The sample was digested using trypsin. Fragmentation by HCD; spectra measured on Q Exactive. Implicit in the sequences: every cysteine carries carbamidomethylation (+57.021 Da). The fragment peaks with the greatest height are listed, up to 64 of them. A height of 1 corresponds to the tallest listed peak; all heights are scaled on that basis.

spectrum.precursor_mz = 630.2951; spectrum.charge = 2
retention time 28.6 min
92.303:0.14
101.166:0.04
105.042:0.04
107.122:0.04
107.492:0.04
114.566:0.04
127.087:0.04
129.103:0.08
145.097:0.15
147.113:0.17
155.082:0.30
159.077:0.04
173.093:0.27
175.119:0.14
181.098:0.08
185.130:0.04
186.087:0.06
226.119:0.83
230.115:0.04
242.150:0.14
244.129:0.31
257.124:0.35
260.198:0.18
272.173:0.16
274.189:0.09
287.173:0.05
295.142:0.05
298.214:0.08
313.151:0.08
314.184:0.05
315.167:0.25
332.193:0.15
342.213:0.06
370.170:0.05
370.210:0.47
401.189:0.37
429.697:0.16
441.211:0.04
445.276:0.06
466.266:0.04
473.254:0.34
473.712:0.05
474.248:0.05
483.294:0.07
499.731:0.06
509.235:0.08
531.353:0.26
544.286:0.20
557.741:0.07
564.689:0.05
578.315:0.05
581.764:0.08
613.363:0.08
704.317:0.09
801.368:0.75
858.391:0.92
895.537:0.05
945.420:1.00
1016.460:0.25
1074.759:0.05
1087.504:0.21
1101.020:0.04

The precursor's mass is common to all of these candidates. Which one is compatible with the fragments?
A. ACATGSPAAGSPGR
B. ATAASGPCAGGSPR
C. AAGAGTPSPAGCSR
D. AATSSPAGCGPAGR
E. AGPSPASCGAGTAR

ATAASGPCAGGSPR, choice B. Ion matches (b and y): 3 for A, 14 for B, 1 for C, 3 for D and 3 for E.

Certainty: very strong
Peak identities: y_10 at 945.420, y_9 at 858.391, b_3-H2O at 226.119, y_8 at 801.368, y_8++ at 401.189, b_3 at 244.129, b_2-H2O at 155.082, b_2 at 173.093, b_4 at 315.167, y_11 at 1016.460, y_12 at 1087.504, y_6 at 544.286, y_2 at 272.173, y_9++ at 429.697, a_2 at 145.097, y_1 at 175.119, y_7 at 704.317, internal ASGP at 313.151, y_11-H2O++ at 499.731, internal AGG at 186.087, a_4 at 287.173, b_6-H2O at 441.211, internal AAS at 230.115, internal AS at 159.077